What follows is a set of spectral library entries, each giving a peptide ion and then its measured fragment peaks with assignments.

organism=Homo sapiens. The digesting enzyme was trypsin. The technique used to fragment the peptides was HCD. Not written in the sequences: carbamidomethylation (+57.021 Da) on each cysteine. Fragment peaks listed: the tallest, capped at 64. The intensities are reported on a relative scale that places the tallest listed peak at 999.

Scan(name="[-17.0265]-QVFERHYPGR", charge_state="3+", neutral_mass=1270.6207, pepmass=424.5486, peak_mz=np.array([110.071, 113.071, 119.049, 120.081, 129.102, 130.086, 136.076, 143.118, 147.113, 158.092, 159.076, 165.100, 175.119, 177.102, 183.113, 217.133, 232.140, 246.631, 266.171, 269.159, 271.645, 277.118, 311.181, 312.164, 315.161, 329.193, 338.182, 343.186, 354.513, 369.225, 376.695, 390.693, 393.213, 395.215, 406.234, 407.219, 416.188, 416.678, 416.721, 441.243, 443.218, 448.727, 449.224, 457.732, 458.228, 472.227, 492.256, 501.244, 522.752, 531.267, 539.261, 542.286, 562.357, 563.353, 588.316, 600.314, 604.240, 629.311, 643.320, 647.315, 685.365, 752.381, 780.378, 940.458]), intensity=np.array([203, 67, 37, 458, 164, 45, 704, 36, 84, 28, 30, 79, 292, 46, 341, 43, 81, 36, 29, 30, 67, 33, 39, 90, 30, 999, 46, 175, 45, 86, 373, 126, 96, 36, 121, 131, 79, 29, 47, 35, 54, 33, 48, 139, 138, 35, 222, 46, 51, 306, 40, 72, 122, 38, 79, 35, 31, 43, 191, 29, 107, 69, 437, 29]), annotation=["imm H", "", "", "imm F", "", "", "imm Y", "", "", "y1-17", "", "y3^2", "y1", "", "a2", "", "y2", "y4^2", "", "", "", "internal FE", "y3-18", "y3-17", "y5^2", "y3", "", "", "y8^3", "", "", "b6^2", "y6^2", "", "", "", "", "", "", "", "", "y7-18^2", "y7-17^2", "y7^2", "", "b7^2", "y4", "", "y8-17^2", "y8^2", "", "", "", "", "", "", "", "y5", "b5", "", "", "a6", "b6", ""])
ID confidence: high, 99%